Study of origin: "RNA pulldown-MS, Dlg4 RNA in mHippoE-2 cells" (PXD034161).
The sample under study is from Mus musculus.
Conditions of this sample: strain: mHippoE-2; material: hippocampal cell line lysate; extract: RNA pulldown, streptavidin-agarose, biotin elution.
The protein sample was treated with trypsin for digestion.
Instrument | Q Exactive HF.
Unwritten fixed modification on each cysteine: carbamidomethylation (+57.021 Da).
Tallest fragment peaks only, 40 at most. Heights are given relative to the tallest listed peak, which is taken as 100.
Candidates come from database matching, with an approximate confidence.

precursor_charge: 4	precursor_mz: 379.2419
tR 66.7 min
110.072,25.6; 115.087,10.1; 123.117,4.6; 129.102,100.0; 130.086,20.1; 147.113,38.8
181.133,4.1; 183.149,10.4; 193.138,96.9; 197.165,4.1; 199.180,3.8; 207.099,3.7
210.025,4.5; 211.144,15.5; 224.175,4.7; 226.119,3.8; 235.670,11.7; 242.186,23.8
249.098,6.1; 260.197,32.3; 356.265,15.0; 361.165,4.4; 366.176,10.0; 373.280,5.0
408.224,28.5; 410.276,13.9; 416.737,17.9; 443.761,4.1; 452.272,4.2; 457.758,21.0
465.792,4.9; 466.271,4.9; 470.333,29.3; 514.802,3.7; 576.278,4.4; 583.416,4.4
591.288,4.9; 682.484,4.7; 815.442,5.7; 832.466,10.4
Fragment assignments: y1 = 147.113 | y2 = 260.197 | y3 = 373.280 | y4 = 470.333 | y4++ = 235.670 | y5 = 583.416 | y6 = 682.484 | y7++ = 410.276 | b2 = 242.186 | b7 = 832.466 | b7++ = 416.737 | b8++ = 466.271 | y1-H2O = 129.102 | y1-NH3 = 130.086 | y8-H2O++ = 465.792 | b2-H2O = 224.175 | b7-NH3 = 815.442 | b7-NH3++ = 408.224 | b8-NH3++ = 457.758 | int(LP-CO) = 183.149 | int(LP) = 211.144 | int(PQ) = 226.119 | int(VEH) = 366.176 | int(PQVEH) = 591.288 | imm(H) = 110.072
Potential peptides: {"KLPQVEHVLPLLK": "secure"}
Elemental formula: C72H124N18O17
Monoisotopic mass: 1512.9392 Da
Intensity explained: 72%
Bonds covered: 8 of 12
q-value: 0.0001
Stretches of unproven order: K1-L2, P3-E6